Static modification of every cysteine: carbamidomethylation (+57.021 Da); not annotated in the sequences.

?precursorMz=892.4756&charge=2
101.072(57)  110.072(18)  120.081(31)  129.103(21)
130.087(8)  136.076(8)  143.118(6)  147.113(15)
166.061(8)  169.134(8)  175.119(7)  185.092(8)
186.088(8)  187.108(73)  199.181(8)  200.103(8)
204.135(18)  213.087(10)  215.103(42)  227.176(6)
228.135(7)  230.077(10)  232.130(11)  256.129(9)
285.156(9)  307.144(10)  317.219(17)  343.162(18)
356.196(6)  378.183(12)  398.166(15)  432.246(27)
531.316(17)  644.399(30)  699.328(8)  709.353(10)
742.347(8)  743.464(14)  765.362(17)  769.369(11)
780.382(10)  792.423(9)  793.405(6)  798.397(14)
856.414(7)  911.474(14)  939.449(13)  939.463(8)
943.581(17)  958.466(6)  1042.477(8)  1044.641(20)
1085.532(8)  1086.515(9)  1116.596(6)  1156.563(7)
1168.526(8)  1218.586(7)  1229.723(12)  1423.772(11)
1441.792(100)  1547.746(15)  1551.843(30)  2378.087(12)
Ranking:
1. DVQPDGQTSLVIVDLGK: very strong
PTMs: none
Formula: C77H130N20O28
Calculated monoisotopic mass: 1782.9363 Da
Error: +0.2 ppm
Matched intensity: 60%
From protein: Clathrin heavy chain (Tb10.70.0830, Q38B01)
Residues: 42-58
Taxon: Trypanosoma brucei
Observed mass: 1782.937 Da
Fragment ions:
101.072 → immonium Q
129.103 → y1-H2O
130.087 → y1-NH3
147.113 → y1
185.092 → int(PD-CO)
186.088 → int(GQ)
187.108 → a2
204.135 → y2
213.087 → int(PD)
215.103 → b2
228.135 → int(VQ)
317.219 → y3
343.162 → b3
398.166 → int(QPDG)
432.246 → y4
531.316 → y5
644.399 → y6
743.464 → y7
943.581 → y9
1044.641 → y10
1229.723 → y12
1423.772 → y14-H2O
1441.792 → y14
1551.843 → y15-H2O

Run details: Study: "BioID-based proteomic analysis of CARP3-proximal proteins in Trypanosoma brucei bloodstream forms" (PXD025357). The specimen is from Trypanosoma brucei. Recorded for this sample: material: cells; time: bloodstream form. Enzyme used for proteolysis: trypsin. The spectra were recorded on Q Exactive. Fragments with a clear isotope pattern were recalculated as singly charged ions.